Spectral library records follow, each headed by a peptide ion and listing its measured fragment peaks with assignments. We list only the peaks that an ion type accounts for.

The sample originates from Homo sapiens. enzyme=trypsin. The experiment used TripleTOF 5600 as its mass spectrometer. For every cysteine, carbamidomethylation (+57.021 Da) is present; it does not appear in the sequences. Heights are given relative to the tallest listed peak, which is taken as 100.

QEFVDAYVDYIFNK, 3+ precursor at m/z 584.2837
(279.095,31) internal-DY
(378.170,17) internal-YVD
(388.143,25) b3-NH3
(392.180,26) internal-DYI
(408.226,54) y3
(521.312,54) y4
(601.251,42) b5-H2O
(619.273,25) b5
(672.308,31) b6-H2O
(673.291,31) b6-NH3
(684.364,34) y5
(690.315,54) b6
(782.357,16) y6-NH3
(799.390,100) y6
(898.454,28) y7
ID confidence: 99%

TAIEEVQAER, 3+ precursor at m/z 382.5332
(84.046,11) imm E-H2O
(86.097,5) imm L/I
(145.096,7) a2
(173.091,12) b2
(243.130,19) y4-H2O++
(259.092,6) internal-EE
(286.175,7) b3
(304.161,11) y2
(375.201,80) y3
(397.214,5) b4-H2O
(415.224,12) b4
(485.255,7) y4-H2O
(486.234,58) y4-NH3
(503.258,100) y4
(544.269,41) b5
(643.338,11) b6
(731.370,9) y6
(842.400,4) y7-H2O
ID confidence: 99%

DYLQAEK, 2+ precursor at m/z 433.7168
(86.095,17) imm L/I
(136.076,25) imm Y
(147.113,15) y1
(242.149,11) internal-LQ
(251.104,100) a2
(276.155,15) y2
(279.097,35) b2
(347.190,23) y3
(457.240,15) y4-H2O
(475.250,17) y4
(588.341,87) y5
ID confidence: 98%